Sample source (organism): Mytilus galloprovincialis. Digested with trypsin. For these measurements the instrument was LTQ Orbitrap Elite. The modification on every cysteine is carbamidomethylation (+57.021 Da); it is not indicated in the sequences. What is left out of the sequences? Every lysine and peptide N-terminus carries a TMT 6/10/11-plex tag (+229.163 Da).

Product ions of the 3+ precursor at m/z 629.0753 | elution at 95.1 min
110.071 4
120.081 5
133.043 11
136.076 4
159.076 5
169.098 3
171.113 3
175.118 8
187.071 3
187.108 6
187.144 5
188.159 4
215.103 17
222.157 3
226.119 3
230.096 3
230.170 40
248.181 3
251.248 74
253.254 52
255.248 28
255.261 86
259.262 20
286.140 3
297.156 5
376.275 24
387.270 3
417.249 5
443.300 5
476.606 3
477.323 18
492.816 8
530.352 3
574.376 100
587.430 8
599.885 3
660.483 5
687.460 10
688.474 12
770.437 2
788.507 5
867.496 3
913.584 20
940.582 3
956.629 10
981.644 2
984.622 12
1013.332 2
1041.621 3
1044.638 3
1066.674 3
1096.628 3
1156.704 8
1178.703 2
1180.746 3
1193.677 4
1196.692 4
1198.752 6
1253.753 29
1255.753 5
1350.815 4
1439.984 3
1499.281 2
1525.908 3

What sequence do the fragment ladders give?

The precursor is at m/z 629.0753, its charge is 3+, and its neutral mass is 1884.204 Da.

y ladder (C-terminus first), start = water + proton (19.018):
y1 376.275: +357.257 = K(+229.16)
y2 477.323: +101.048 = T
y3 574.376: +97.053 = P
y4 687.460: +113.084 = L/I
y5 788.507: +101.047 = T
Mass difference, last y ion to MH+: 1096.70 = an open gap

Take a proton (1.007) as the start and read the b series from the N-terminus:
b1 587.430: +586.423 = K(+229.16) with the terminal +229.16
b2 688.474: +101.044 = T
b4 913.584: +225.110 = a mass that would fit P + Q
b5 984.622: +71.038 = A
b7 1198.752: +214.130 = a mass that would fit L/I + T

Across the two ladders, b 984.622 to the complement of y 788.507: 113.09 = L/I

Partial sequence: KT[gap 225.110]ALTLPTK. L stands for leucine or isoleucine, which have the same mass.

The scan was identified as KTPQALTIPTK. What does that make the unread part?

225.110 Da is PQ, whose residues add up to 225.111.
The whole peptide comes to 1884.202 Da, against 1884.204 measured.

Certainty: 0.99
Identified fragments: 376.275 y1; 477.323 y2; 574.376 y3; 687.460 y4; 788.507 y5; 587.430 b1; 688.474 b2; 913.584 b4; 984.622 b5; 492.816 b5(2+); 1198.752 b7; 599.885 b7(2+); 1180.746 b7-H2O; 660.483 a2; 956.629 a5; 297.156 int. PQA; 230.170 whole tag